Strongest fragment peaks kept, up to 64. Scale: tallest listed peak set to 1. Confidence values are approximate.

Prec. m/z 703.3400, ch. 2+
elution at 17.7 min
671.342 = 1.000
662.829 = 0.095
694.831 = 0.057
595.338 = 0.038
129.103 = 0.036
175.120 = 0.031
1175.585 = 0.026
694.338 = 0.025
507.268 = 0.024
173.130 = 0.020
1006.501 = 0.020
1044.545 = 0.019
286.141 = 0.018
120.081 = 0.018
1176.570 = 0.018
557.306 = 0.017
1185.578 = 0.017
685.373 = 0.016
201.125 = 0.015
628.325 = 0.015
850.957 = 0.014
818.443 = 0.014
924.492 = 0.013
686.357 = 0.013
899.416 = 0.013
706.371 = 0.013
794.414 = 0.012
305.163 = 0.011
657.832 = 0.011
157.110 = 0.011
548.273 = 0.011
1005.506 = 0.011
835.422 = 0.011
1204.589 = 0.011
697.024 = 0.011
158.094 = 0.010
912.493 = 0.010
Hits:
  RFYGVM[+15.9949]EGQFR (60%)
Matched peaks: 120.081: imm. F, 157.110: y1-H2O, 158.094: y1-NH3, 175.120: y1, 305.163: y2-NH3, 507.268: y4, 671.342: parent-CH4SO 2+, 694.338: parent-H2O 2+, 694.831: parent-NH3 2+, 706.371: b6-CH4SO, 899.416: b7

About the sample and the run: Origin (species): Acididesulfobacillus acetoxydans. Recorded for this sample: strain: DSM 29876; material: cells; medium: anoxic basal medium with glycerol and yeast extract; time: mid-exponential phase; treatment: nitrate as electron acceptor (20 mM nitrate). Proteins were proteolysed with trypsin. Mass spectrometer: Orbitrap Exploris 480. Fragmentation method: HCD.